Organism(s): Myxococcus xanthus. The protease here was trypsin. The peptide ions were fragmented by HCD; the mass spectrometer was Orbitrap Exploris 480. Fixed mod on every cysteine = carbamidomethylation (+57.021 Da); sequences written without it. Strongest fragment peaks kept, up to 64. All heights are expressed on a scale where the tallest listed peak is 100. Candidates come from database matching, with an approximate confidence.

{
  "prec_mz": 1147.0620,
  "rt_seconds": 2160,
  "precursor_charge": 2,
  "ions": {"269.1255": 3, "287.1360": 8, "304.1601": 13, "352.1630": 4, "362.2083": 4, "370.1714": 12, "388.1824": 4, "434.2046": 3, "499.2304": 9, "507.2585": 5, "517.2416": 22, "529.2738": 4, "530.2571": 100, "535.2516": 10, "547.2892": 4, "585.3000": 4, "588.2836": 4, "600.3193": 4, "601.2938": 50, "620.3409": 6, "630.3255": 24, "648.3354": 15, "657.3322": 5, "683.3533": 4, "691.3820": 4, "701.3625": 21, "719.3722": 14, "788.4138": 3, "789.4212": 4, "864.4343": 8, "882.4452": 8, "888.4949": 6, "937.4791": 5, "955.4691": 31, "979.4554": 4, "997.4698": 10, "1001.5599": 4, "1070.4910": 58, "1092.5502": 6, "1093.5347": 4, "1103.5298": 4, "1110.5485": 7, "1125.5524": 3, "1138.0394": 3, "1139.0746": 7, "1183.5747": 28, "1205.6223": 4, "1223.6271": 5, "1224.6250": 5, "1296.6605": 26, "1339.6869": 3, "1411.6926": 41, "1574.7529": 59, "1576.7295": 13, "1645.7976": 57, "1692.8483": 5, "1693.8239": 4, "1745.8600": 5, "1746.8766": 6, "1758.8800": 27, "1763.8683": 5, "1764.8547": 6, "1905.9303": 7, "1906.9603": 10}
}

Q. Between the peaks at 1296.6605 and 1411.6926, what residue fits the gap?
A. The gap equals 115.0321 and corresponds to aspartate (D), which has a residue mass of 115.0269.

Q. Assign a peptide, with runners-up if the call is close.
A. TGGATFLAYDLIDK[+226.0776]APEER
How sure: high

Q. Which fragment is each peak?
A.
- 304.1601: y2
- 530.2571: y4
- 601.2938: y5
- 955.4691: y6
- 1070.4910: y7
- 1183.5747: y8
- 1296.6605: y9
- 1411.6926: y10
- 1574.7529: y11
- 1645.7976: y12
- 1758.8800: y13
- 1905.9303: y14
- 287.1360: b4
- 388.1824: b5
- 535.2516: b6
- 648.3354: b7
- 719.3722: b8
- 882.4452: b9
- 997.4698: b10
- 1110.5485: b11
- 1223.6271: b12
- 1692.8483: b14
- 1763.8683: b15
- 269.1255: b4-H2O
- 370.1714: b5-H2O
- 517.2416: b6-H2O
- 630.3255: b7-H2O
- 701.3625: b8-H2O
- 864.4343: b9-H2O
- 979.4554: b10-H2O
- 1092.5502: b11-H2O
- 1205.6223: b12-H2O
- 1745.8600: b15-H2O
- 507.2585: a6
- 620.3409: a7
- 691.3820: a8
- 362.2083: int(TFL)
- 1224.6250: b12 iso1
- 1746.8766: b15-H2O iso1

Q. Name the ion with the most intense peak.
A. Assignment for m/z 530.2571: y4, i.e. the last 4 residues (PEER), charge 1+.

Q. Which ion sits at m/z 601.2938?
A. The ion y5 gives the peak at m/z 601.2938; it corresponds to the last 5 residues (APEER), charge 1+.

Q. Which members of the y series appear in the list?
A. y2, y4, y5, y6, y7, y8, y9, y10, y11, y12, y13 and y14.